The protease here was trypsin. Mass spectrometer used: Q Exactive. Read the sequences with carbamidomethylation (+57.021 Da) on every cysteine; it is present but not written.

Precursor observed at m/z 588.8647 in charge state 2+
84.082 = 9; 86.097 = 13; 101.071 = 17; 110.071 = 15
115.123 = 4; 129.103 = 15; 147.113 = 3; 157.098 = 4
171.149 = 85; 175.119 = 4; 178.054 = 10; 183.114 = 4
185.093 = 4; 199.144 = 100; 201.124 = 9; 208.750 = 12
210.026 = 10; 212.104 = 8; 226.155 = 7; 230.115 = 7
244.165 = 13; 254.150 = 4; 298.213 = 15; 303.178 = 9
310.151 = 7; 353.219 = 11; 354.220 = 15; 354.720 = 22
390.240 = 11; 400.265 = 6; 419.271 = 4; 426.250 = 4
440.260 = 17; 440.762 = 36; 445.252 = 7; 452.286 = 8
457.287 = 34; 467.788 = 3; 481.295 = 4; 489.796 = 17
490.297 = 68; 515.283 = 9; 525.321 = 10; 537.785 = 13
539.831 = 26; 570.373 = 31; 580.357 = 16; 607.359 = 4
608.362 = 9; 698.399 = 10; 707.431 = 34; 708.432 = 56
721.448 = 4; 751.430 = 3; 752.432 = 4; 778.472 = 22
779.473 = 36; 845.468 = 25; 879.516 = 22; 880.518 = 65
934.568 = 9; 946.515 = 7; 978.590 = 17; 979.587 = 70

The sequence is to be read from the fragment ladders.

The precursor, m/z 588.8647 with charge state 2+, has neutral mass 1175.715 Da.

y ladder, starting at 19.018 for water plus a proton, read from the C-terminus:
y1 147.113: +128.095 = K
y2 244.165: +97.052 = P
y3 400.265: +156.100 = R
y4 457.287: +57.022 = G
y5 570.373: +113.086 = L/I
y6 707.431: +137.058 = H
y7 778.472: +71.041 = A
y8 879.516: +101.044 = T
y9 978.590: +99.074 = V
Delta mass, final y ion to intact peptide (MH+): 198.13 = tentatively V + V

b series, N-terminal end first, starting from the mass of a proton (1.007):
b2 199.144: +198.137 = tentatively V + V
b3 298.213: +99.069 = V
b(n) 607.359: +309.146 = an unresolved gap

Sequence with mass gaps: (198.137 Da)VTAHLGRPK. I and L are not distinguished.

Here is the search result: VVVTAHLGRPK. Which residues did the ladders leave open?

VV accounts for the 198.137 gap (calc. 198.137).
The whole peptide comes to 1175.714 Da, against 1175.715 measured.

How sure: 99%
Peak annotations:
199.144 b(2)
171.149 a(2)
457.287 y(4)
707.431 y(6)
570.373 y(5)
778.472 y(7)
879.516 y(8)
440.260 y(8)^2
489.796 y(9)^2
978.590 y(9)
580.357 parent-17^2
110.071 imm H
129.103 y(1)-18
354.220 y(6)^2
298.213 b(3)
244.165 y(2)
86.097 imm L/I
201.124 int. VT
84.082 imm K-17
452.286 b(5)-18
310.151 int. TAH
226.155 y(2)-18
400.265 y(3)
607.359 b(6)
183.114 int. VT-18
147.113 y(1)